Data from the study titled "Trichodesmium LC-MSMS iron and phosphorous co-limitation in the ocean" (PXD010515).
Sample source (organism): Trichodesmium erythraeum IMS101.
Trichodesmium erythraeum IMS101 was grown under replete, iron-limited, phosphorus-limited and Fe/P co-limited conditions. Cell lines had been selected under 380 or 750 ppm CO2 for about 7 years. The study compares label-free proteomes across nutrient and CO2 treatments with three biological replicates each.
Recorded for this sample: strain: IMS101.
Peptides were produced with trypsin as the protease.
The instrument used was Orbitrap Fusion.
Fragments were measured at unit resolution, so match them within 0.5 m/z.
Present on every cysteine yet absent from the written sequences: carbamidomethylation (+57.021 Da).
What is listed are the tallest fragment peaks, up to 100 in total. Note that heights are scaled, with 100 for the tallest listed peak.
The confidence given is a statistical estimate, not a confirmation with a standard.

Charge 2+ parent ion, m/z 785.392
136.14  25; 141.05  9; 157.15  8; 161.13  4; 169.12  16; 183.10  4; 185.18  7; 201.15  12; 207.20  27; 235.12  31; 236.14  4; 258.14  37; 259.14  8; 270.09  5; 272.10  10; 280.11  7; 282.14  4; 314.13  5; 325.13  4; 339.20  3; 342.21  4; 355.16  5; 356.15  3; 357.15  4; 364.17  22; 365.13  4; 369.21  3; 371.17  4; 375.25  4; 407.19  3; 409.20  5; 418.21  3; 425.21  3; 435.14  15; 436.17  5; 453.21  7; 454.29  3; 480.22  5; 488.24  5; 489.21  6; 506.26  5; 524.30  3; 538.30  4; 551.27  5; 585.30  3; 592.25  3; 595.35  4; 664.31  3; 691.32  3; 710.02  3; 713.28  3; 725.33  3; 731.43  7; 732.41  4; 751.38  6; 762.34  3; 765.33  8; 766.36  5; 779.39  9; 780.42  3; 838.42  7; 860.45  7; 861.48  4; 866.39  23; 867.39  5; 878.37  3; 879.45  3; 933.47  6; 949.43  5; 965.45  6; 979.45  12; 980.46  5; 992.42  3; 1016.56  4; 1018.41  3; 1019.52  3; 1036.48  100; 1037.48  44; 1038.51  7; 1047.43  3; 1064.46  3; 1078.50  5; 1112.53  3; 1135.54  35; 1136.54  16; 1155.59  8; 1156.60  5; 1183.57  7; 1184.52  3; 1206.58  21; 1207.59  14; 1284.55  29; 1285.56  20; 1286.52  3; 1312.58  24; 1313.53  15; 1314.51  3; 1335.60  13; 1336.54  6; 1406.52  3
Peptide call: YAEAVGLTTLAAEPAA + a sodium ion in place of a proton (+21.982 Da) (site open)
Est. probability: 90%
Source protein: Gas vesicle protein A (gvpA, Q112M7)
Location: 57-72
Precursor neutral mass: 1568.769 Da
Matched peaks: {"y2": 161.13, "a2": 207.20, "b2": 235.12, "y3": 258.14, "b3": 364.17, "b3 13C": 365.13, "a4": 407.19, "y4": 409.20, "b4": 435.14, "b4 13C": 436.17, "y5": 480.22, "a5": 506.26, "y6": 551.27, "y7": 664.31, "y8": 765.33, "y8 13C": 766.36, "y9": 866.39, "y9 13C": 867.39, "a9": 878.37, "y10": 979.45, "y10 13C": 980.46, "y11-H2O": 1018.41, "y11": 1036.48, "y11 13C": 1037.48, "y12": 1135.54, "y12 13C": 1136.54, "y13": 1206.58, "y13 13C": 1207.59, "a13": 1284.55, "b13": 1312.58, "b13 13C": 1313.53, "y14": 1335.60, "y14 13C": 1336.54}